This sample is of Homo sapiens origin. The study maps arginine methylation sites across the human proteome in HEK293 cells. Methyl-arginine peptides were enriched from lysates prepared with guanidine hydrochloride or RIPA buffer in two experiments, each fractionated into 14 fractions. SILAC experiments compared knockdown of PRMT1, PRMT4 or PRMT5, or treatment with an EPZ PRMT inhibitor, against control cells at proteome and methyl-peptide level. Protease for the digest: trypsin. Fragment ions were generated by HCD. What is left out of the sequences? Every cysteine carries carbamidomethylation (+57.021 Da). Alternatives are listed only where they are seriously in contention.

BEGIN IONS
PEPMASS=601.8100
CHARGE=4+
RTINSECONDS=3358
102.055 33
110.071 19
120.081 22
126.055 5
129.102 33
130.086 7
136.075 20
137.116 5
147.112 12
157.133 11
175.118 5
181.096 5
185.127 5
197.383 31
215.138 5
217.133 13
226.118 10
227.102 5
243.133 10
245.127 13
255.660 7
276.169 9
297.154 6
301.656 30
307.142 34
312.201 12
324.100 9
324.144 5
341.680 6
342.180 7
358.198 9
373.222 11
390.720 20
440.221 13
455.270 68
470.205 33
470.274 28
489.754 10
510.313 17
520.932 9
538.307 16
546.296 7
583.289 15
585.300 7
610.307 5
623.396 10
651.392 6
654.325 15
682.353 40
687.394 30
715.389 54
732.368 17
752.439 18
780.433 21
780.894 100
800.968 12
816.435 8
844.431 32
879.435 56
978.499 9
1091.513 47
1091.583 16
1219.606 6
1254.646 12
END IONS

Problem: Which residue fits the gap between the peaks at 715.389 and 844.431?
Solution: Observed difference: 129.042. Matching residue: glutamate (E). Residue mass: 129.043.

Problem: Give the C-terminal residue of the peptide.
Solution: Lysine, K.

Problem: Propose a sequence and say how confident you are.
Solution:
1) RLGAGM[Oxidation]LEPPFKPDPQAIYCK (high)

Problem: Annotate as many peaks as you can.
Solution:
m/z 780.894: y13++
m/z 455.270: b5
m/z 879.435: y7
m/z 715.389: b7
m/z 1091.513: y9
m/z 682.353: int PPFKPD
m/z 307.142: y2
m/z 129.102: y1-H2O
m/z 102.055: immonium E
m/z 470.205: y3
m/z 844.431: b8
m/z 687.394: a7
m/z 301.656: b6++
m/z 470.274: int PPFK
m/z 120.081: immonium F
m/z 780.433: b8-CH4SO
m/z 136.075: immonium Y
m/z 732.368: y12++
m/z 538.307: b6-CH4SO
m/z 654.325: y5
m/z 583.289: y4
m/z 217.133: int PF-CO
m/z 245.127: int PF
m/z 440.221: y7++
m/z 147.112: y1
m/z 373.222: int PFK
m/z 157.133: int AI-CO
m/z 243.133: int LE
m/z 226.118: int PQ
m/z 276.169: int FK
m/z 358.198: b7++
m/z 520.932: y13+++
m/z 324.100: int YC
m/z 816.435: a8
m/z 585.300: int PFKPD
m/z 130.086: y1-NH3
m/z 342.180: int PPF
m/z 297.154: int PQA
m/z 651.392: b7-CH4SO
m/z 1219.606: y10
m/z 610.307: y10++
m/z 215.138: int LE-CO
m/z 185.127: int AI
m/z 227.102: int EP

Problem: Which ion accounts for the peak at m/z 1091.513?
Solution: m/z 1091.513 is due to y9, that is, the last 9 residues (PDPQAIYCK), charge 1+.

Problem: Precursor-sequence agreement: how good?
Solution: The mass error is +1.2 ppm, as the calculated m/z is 601.8093.

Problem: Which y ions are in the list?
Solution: y1, y2, y3, y4, y5, y7, y9, y10, y12 and y13.

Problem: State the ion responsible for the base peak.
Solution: m/z 780.894 is identified as y13++, representing the last 13 residues (PPFKPDPQAIYCK), charge 2+.